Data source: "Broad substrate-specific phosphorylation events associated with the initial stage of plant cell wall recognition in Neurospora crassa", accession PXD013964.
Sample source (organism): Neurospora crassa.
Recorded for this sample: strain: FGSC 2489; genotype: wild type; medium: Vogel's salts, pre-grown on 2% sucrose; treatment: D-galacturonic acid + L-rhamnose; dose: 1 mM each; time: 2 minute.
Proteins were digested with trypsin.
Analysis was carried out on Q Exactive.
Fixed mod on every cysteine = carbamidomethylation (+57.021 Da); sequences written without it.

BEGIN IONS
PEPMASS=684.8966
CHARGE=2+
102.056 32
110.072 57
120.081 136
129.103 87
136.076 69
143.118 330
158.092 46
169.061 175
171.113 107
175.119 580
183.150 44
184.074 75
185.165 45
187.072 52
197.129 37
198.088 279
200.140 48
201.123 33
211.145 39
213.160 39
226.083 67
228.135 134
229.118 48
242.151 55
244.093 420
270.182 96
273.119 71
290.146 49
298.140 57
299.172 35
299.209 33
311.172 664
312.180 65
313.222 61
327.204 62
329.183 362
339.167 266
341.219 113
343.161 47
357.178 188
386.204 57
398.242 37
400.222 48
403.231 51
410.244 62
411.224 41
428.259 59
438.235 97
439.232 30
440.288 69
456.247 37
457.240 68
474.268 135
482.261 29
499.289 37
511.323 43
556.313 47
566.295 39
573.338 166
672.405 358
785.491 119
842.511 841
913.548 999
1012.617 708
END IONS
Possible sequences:
1. EGGIVAGIVVALDR - near certain, 99%
PTMs: none
Precursor mass error: +1.0 ppm
Backbone bonds with an ion: 12 of 13
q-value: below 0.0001
Protein match: Orotate phosphoribosyltransferase (ura-5, Q7RVF7)
Organism: Neurospora crassa
Residues the ladder does not order: E1-G2
Annotation: a1 = 102.056, GI-CO internal = 143.118, y1-NH3 = 158.092, b2-H2O = 169.061, GI internal = 171.113, y1 = 175.119, IV-CO internal = 185.165, b2 = 187.072, LD-CO internal = 201.123, IV internal = 213.160, b3-H2O = 226.083, GGI internal = 228.135, LD internal = 229.118, AGI internal = 242.151, b3 = 244.093, GIV internal = 270.182, y2-NH3 = 273.119, y2 = 290.146, GGIV internal = 327.204, a4 = 329.183, b4-H2O = 339.167, GIVA internal = 341.219, b4 = 357.178, y3-NH3 = 386.204, y3 = 403.231, b5-H2O = 438.235, b5 = 456.247, y4-NH3 = 457.240, y4 = 474.268, y5-NH3 = 556.313, b7-H2O = 566.295, y5 = 573.338, y6 = 672.405, y7 = 785.491, y8 = 842.511, y9 = 913.548, y10 = 1012.617